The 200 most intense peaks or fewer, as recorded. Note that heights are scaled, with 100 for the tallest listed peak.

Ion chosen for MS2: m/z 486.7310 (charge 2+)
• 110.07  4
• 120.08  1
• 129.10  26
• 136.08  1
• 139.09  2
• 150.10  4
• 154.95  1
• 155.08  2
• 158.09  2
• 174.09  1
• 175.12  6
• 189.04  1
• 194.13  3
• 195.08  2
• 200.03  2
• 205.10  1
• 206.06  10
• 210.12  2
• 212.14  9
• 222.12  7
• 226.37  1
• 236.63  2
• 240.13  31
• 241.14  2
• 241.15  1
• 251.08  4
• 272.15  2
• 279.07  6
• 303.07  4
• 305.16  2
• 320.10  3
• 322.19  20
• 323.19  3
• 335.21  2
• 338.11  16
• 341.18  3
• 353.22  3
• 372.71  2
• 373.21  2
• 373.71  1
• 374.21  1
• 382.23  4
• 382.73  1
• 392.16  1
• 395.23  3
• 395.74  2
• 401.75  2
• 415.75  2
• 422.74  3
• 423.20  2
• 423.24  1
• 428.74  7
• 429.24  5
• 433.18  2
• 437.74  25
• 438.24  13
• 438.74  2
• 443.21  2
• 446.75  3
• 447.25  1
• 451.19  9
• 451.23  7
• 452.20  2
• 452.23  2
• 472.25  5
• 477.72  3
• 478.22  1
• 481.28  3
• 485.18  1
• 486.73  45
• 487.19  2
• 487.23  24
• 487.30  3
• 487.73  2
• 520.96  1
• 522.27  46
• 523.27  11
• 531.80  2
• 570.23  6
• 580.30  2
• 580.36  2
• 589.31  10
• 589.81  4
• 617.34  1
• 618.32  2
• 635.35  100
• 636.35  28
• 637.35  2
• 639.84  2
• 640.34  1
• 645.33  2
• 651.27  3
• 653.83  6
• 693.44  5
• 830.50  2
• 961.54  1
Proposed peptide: [Acetyl]-S[Phospho]KLAEFR - 98%
Modifications: acetylation on the N-terminus and phosphorylation on S1
Precursor mass error: -0.3 ppm
Intensity explained: 68%
Backbone bonds with an ion: 6 of 6
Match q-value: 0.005
Stretches of unproven order: none
Assignments: 635.35 y(5), 522.27 y(4), 486.73 p^2, 240.13 b(2)-H3PO4, 636.35 y(5)+i, 437.74 p-H3PO4^2, 487.23 p^2+i, 322.19 y(2), 338.11 b(2), 438.24 p-H3PO4^2+i, 523.27 y(4)+i, 451.19 b(3), 451.23 y(3), 175.12 y(1), 382.23 y(6)^2, 477.72 p-H2O^2, 323.19 y(2)+i, 353.22 b(3)-H3PO4, 320.10 b(2)-H2O, 651.27 b(5), 487.73 p^2+2i, 241.14 b(2)-H3PO4+i, 618.32 y(5)-NH3, 433.18 b(3)-H2O, 452.23 y(3)+i, 637.35 y(5)+2i, 305.16 y(2)-NH3, 158.09 y(1)-NH3, 438.74 p-H3PO4^2+2i, 423.20 a(3), 452.20 b(3)+i, 478.22 p-H2O^2+i, 120.08 F immonium, 617.34 y(5)-H2O, 382.73 y(6)^2+i

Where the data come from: Derived from Pseudomonas aeruginosa PAO1. Sample details: strain: PAO1; genotype: overexpression of pfkA-pfkB-pfpC (KKP) from pHERD20T; treatment: L-arabinose induction; medium: LB with ampicillin. The protease used was trypsin. Setup: Q Exactive HF, HCD.